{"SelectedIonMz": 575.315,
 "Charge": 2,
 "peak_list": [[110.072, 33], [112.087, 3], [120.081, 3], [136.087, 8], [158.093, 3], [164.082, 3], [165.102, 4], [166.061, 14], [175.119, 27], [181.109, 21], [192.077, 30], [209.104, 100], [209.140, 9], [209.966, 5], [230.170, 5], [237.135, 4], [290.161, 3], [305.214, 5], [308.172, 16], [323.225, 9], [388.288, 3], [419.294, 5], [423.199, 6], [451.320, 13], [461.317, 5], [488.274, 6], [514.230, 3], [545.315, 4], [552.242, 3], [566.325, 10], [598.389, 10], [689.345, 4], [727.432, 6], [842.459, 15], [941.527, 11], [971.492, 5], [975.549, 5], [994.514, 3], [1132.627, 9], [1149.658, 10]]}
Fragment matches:
110.072,H immonium
120.081,F immonium
181.109,a2+
209.104,b2+
209.140,int HV-CO
237.135,int HV
290.161,b3-H2O+
305.214,whole tag
308.172,b3+
423.199,b4+
451.320,y1+
552.242,b5+
598.389,y2+
727.432,y3+
842.459,y4+
941.527,y5+
ID: AHVDEFK[TMTpro]
Certainty: very strong
Matched intensity: 59%
Bonds covered: 5 of 6
Protein: UTP--glucose-1-phosphate uridylyltransferase (UGP2, Q16851)
Position in protein: 313-319
Neutral mass: 1148.615 Da
Order not shown by the fragments: A1-H2

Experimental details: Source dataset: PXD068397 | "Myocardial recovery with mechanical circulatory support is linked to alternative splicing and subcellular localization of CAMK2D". Sample organism: Homo sapiens. Enzyme: trypsin. Instrument for these spectra: Q Exactive HF-X. These are deconvoluted peaks, so an ion of higher charge, the precursor included, can appear at its 1+ m/z.